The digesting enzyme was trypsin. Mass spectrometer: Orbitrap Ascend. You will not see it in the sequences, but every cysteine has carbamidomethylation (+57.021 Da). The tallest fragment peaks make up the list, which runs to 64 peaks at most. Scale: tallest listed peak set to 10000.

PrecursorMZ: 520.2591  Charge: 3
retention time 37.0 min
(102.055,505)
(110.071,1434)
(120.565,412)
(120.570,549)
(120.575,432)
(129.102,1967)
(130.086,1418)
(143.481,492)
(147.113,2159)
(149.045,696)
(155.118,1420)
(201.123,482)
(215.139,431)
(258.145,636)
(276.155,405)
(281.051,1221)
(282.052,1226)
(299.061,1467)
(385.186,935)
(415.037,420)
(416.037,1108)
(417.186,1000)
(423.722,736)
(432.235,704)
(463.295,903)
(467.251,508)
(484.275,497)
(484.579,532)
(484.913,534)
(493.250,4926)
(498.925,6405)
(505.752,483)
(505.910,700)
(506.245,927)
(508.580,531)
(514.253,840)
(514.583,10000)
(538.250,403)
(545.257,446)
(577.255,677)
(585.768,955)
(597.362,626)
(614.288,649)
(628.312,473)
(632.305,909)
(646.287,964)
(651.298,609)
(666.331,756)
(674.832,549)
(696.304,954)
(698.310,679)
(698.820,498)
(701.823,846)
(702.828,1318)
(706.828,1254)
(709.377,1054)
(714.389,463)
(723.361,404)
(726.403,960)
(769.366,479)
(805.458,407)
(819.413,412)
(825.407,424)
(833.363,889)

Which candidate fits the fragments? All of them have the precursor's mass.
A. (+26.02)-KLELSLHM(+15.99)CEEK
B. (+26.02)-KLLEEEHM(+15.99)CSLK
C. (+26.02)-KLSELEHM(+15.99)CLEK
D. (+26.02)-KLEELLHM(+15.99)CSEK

Option C, (+26.02)-KLSELEHM(+15.99)CLEK.

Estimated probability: 0.90
Ions assigned: {"prec-NH3^3+": 514.583, "prec-CH4SO^3+": 498.925, "y1": 147.113, "y1-H2O": 129.102, "H immonium": 110.071, "b1": 155.118, "y1-NH3": 130.086, "y11^2+": 702.828, "b11^2+": 706.828, "b6-NH3": 709.377, "y6^2+": 417.186, "y10^2+": 646.287, "b6": 726.403, "b9^2+": 585.768, "y5": 696.304, "y6-CH4SO^2+": 385.186, "y5-CH4SO": 632.305, "y6": 833.363, "prec-H2O^3+": 514.253, "b7-NH3^2+": 423.722, "b7^2+": 432.235, "b9-NH3^2+": 577.255, "y10-CH4SO^2+": 614.288, "y2-H2O": 258.145, "b5": 597.362, "b4-NH3": 467.251, "E immonium": 102.055, "b4": 484.275, "b8^2+": 505.752, "internal LS": 201.123, "y6-CH4SO": 769.366, "y2": 276.155, "y8^2+": 538.250}